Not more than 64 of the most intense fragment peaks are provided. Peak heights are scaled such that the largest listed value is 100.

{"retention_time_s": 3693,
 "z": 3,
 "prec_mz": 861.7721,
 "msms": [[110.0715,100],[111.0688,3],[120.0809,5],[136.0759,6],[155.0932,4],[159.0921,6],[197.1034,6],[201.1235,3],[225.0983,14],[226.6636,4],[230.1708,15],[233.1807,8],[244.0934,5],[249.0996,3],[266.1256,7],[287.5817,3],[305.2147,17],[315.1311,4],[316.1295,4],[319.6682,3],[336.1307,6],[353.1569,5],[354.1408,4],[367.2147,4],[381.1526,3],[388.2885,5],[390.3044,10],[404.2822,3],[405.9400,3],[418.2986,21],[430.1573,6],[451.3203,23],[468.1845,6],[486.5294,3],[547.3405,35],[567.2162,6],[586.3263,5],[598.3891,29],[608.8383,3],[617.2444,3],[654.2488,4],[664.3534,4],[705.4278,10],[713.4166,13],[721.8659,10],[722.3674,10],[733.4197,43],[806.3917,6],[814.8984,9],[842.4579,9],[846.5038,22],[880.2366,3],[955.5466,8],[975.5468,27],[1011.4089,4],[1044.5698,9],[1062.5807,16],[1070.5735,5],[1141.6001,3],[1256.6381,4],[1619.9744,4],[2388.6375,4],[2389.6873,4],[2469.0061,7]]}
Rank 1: (tmtpro)-IEWLESHQDADIEDFK(tmtpro) 99%
Elemental formula: C104[13C]14H177N23[15N]4O37; Monoisotopic mass: 2582.3150 Da; Mass error: -7.9 ppm; Intensity explained: 82%; Backbone bonds with an ion: 14 of 15; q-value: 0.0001; Taxon: Homo sapiens; Order not shown by the fragments: H7-Q8
Ions assigned: 110.07 H immonium, 120.08 F immonium, 159.09 W immonium, 197.10 internal SH-CO, 225.10 internal SH, 244.09 internal QD, 266.13 internal HQ, 305.21 tag ion, 315.13 internal QDA, 316.13 internal EW, 336.13 internal ESH-H2O, 353.16 internal SHQ, 354.14 internal ESH, 381.15 internal HQD, 390.30 a1, 418.30 b1, 430.16 internal QDAD, 451.32 y1, 468.18 internal SHQD, 547.34 b2, 598.39 y2, 664.35 b8++, 705.43 a3, 713.42 y3, 721.87 b9++, 722.37 b9++ isotope, 733.42 b3, 806.39 b11-NH3++, 814.90 b11++, 842.46 y4, 846.50 b4, 955.55 y5, 975.55 b5, 1044.57 b6-H2O, 1062.58 b6, 1070.57 y6, 1141.60 y7, 1256.64 y8

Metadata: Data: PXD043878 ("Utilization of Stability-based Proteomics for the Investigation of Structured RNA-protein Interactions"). The sample analysed here came from Homo sapiens. Sample conditions: strain: LNCaP; material: nuclear lysate. The proteins underwent trypsin digestion. MS instrument: Orbitrap Exploris 480 | fragmentation: HCD.